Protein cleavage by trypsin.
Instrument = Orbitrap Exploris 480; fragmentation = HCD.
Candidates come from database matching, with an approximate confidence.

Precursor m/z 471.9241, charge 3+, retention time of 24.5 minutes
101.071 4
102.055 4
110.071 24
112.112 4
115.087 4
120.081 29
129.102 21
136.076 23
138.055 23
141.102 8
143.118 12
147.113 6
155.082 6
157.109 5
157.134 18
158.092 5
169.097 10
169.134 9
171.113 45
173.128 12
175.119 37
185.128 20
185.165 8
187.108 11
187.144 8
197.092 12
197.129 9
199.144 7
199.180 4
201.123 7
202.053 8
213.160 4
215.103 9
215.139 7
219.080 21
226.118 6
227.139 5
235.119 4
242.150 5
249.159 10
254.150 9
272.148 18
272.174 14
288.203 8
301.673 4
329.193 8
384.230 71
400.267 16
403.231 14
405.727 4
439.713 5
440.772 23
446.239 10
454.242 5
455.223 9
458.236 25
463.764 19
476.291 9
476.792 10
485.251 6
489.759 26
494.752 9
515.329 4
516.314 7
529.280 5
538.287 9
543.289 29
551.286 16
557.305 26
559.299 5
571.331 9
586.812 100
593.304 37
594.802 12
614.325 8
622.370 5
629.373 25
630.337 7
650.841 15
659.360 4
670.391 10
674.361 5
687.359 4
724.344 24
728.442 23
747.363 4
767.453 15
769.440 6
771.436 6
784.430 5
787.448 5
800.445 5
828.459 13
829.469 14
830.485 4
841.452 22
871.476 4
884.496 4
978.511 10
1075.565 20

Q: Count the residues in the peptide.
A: It has 15 residues.

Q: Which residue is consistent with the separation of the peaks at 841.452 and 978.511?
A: The match is histidine (H): gap 137.059, residue mass 137.059.

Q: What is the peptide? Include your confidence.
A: LGAPPHGGIAPGVDR
How sure: 99%

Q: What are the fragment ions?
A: 175.119 y1 | 446.239 y4 | 543.289 y5 | 272.148 y5 2+ | 614.325 y6 | 784.430 y8 | 841.452 y9 | 978.511 y10 | 489.759 y10 2+ | 1075.565 y11 | 538.287 y11 2+ | 586.812 y12 2+ | 650.841 y14 2+ | 171.113 b2 | 242.150 b3 | 630.337 b7 | 687.359 b8 | 800.445 b9 | 871.476 b10 | 157.109 y1-H2O | 158.092 y1-NH3 | 529.280 y11-H2O 2+ | 143.118 a2 | 659.360 a8 | 226.118 GAP internal | 254.150 PGV internal | 559.299 PPHGGI internal | 110.071 Imm-H

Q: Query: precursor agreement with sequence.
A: -1.4 ppm, based on a calculated m/z of 471.9248.

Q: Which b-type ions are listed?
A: b2, b3, b7, b8, b9 and b10.

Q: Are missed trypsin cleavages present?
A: No, none.